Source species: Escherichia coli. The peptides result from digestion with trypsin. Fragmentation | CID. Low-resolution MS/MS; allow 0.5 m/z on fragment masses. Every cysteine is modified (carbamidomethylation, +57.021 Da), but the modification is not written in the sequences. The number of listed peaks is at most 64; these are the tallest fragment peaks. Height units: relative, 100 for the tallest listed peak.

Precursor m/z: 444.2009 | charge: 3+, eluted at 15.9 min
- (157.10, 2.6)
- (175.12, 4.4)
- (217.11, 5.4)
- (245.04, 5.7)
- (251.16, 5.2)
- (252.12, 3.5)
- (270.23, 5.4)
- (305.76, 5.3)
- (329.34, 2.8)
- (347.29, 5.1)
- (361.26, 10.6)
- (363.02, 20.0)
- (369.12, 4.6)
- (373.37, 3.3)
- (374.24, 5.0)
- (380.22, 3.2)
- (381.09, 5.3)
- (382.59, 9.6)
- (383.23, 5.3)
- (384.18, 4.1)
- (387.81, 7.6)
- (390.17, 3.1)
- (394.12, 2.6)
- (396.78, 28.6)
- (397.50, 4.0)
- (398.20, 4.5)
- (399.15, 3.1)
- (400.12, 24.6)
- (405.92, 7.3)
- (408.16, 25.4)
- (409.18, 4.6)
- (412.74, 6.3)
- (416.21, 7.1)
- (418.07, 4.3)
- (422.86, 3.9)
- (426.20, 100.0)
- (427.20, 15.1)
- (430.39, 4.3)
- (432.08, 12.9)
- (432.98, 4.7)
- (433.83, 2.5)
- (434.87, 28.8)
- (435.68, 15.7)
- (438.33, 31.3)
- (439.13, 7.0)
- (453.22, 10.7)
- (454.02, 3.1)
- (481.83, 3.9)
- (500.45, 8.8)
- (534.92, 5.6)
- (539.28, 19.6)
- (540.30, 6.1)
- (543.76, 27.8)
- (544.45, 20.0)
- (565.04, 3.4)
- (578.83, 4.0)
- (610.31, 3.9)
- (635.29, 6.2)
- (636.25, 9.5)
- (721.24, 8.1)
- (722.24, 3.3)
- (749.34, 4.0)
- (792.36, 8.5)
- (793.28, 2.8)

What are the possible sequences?
DESHDHAIGGHR
Confidence: very high, 99%

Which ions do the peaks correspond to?
175.12 [y1] | 217.11 [a2] | 245.04 [b2] | 305.76 [y6²⁺] | 361.26 [b6²⁺] | 363.02 [y10³⁺] | 369.12 [y3] | 374.24 [y7²⁺] | 396.78 [b7²⁺] | 408.16 [y4-H2O] | 426.20 [y4] | 427.20 [y4 iso1] | 432.08 [y8²⁺] | 438.33 [prec-H2O³⁺] | 453.22 [b8²⁺] | 500.45 [y9²⁺] | 539.28 [y5] | 540.30 [y5 iso1] | 543.76 [y10²⁺] | 610.31 [y6] | 721.24 [b6] | 722.24 [b6 iso1] | 792.36 [b7] | 793.28 [b7 iso1]

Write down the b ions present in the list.
b2, b6, b7 and b8.

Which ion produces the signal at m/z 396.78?
The signal at m/z 396.78 is annotated b7²⁺: the first 7 residues (DESHDHA), charge 2+.